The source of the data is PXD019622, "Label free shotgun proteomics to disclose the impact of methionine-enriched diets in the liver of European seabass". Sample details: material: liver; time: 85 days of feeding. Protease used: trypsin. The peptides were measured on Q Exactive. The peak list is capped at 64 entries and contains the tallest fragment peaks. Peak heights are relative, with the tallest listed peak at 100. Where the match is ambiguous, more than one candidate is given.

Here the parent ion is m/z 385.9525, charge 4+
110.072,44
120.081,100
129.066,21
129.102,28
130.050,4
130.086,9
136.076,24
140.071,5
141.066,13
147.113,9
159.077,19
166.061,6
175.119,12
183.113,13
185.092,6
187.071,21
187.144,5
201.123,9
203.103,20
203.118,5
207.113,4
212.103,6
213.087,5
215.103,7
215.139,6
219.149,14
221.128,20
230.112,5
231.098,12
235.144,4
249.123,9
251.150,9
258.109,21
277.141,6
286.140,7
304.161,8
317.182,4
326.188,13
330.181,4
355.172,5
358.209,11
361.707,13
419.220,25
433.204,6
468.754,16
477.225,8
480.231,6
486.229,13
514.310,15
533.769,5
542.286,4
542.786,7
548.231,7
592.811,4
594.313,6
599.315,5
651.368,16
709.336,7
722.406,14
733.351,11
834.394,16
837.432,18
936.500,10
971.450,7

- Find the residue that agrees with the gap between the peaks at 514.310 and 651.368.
  Here the gap is 137.058, a match for histidine (H) with its residue mass of 137.059.

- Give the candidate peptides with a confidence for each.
  AGEVTFVDAHRPNK (0.99)

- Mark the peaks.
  {"120.081": "imm. F", "110.072": "imm. H", "129.102": "y1-H2O", "419.220": "y7^2", "187.071": "internal-GE", "258.109": "b3", "129.066": "b2", "221.128": "internal-TF-CO", "159.077": "internal-GE-CO", "837.432": "y7", "651.368": "y5", "468.754": "y8^2", "514.310": "y4", "722.406": "y6", "183.113": "internal-VT-H2O", "326.188": "y5^2", "361.707": "y6^2", "358.209": "y3", "936.500": "y8", "201.123": "internal-VT", "147.113": "y1", "130.086": "y1-NH3", "249.123": "internal-TF", "286.140": "internal-GEV", "215.103": "internal-VD", "212.103": "internal-PN", "480.231": "internal-DAHR", "230.112": "a3", "542.286": "y9^2", "592.811": "y10^2"}